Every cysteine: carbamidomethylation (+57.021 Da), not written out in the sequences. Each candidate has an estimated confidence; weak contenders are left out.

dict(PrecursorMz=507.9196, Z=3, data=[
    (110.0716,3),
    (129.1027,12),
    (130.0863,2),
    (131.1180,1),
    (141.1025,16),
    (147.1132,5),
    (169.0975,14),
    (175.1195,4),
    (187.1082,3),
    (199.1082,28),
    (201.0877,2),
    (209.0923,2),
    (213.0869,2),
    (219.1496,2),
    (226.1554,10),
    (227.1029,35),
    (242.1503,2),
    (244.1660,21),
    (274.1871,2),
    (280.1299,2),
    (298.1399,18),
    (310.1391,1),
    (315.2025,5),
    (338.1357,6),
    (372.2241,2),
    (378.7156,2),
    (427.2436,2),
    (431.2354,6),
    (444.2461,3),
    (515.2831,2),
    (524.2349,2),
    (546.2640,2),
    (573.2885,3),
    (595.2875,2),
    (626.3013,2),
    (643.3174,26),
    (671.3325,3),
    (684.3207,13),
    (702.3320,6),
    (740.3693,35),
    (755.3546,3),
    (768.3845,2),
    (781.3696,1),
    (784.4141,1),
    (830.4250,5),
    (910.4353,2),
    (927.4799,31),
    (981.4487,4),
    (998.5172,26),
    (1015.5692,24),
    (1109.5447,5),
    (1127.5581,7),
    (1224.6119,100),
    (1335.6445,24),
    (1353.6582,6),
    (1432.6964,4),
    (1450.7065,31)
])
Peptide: APEPEAPKEEEAPK 99%
Modified residues: none; Error: +0.7 ppm; Matched intensity: 75%; Source protein: threonine--tRNA ligase (SMACR_03505, A0A8S8ZFC1); Location: 596-609; Residues the ladder does not order: none
Assigned peaks: 129.1027 y1-H2O; 130.0863 y1-NH3; 141.1025 a2; 147.1132 y1; 169.0975 b2; 199.1082 internal PE-CO; 201.0877 internal EA; 209.0923 internal PE-H2O; 226.1554 y2-H2O; 227.1029 internal PE; 244.1660 y2; 280.1299 b3-H2O; 298.1399 b3; 315.2025 y3; 444.2461 y4; 524.2349 b5; 573.2885 y5; 684.3207 y6-H2O; 702.3320 y6; 830.4250 y7; 927.4799 y8; 998.5172 y9; 1109.5447 y10-H2O; 1127.5581 y10; 1224.6119 y11; 1335.6445 y12-H2O; 1353.6582 y12; 1432.6964 y13-H2O; 1450.7065 y13

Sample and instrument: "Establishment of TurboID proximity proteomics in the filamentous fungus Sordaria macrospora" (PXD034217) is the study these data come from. Organism: Sordaria macrospora. Sample details: material: mycelium; medium: Sordaria Westergaard's medium with 50 nM biotin and 40 mg/L arginine; time: 4 days growth; treatment: biotin boost 10 µM, 30 min; extract: biotin affinity purification (Strep-Tactin). Cleaved with trypsin. The peptides were measured on Q Exactive HF. Multiply charged fragments may be listed at their singly charged m/z, since the data were charge-deconvoluted.